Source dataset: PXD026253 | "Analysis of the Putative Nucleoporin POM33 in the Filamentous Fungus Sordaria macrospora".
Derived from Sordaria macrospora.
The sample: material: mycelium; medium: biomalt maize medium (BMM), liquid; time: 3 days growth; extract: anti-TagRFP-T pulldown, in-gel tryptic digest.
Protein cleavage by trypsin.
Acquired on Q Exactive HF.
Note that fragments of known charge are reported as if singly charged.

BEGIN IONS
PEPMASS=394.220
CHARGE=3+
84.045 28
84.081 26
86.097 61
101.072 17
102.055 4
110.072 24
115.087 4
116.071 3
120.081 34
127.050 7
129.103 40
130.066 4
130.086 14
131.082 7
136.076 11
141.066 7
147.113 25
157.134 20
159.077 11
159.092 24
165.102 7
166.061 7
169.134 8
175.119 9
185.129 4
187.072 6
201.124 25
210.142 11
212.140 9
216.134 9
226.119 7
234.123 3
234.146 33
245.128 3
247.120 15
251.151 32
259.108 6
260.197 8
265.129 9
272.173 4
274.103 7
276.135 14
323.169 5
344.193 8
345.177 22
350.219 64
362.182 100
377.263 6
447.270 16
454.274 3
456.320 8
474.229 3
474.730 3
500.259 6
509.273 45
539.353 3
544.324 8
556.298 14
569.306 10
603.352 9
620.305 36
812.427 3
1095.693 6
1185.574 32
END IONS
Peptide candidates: {"LHVPPQFQSK": "99%"}
PTMs: none | Molecular formula: C55H85N15O14 | Bond coverage: 7 of 9 | From protein: Uncharacterized protein (SMACR_01267, A0A8S9A063) | Residues: 557-566 | Protein's organism: Sordaria macrospora | Residues the ladder does not order: L1-H2, F7-Q8
Peak assignments:
350.219 b3
86.097 Imm-L/I
509.273 y4
129.103 y1-H2O
620.305 y5-NH3
120.081 Imm-F
234.146 y2
251.151 b2
84.045 Imm-Q-NH3
84.081 Imm-K-NH3
147.113 y1
110.072 Imm-H
345.177 y3-NH3
101.072 Imm-Q
447.270 b4
276.135 int. QF
130.086 y1-NH3
216.134 y2-H2O
344.193 y3-H2O
544.324 b5
226.119 int. PQ
323.169 int. PPQ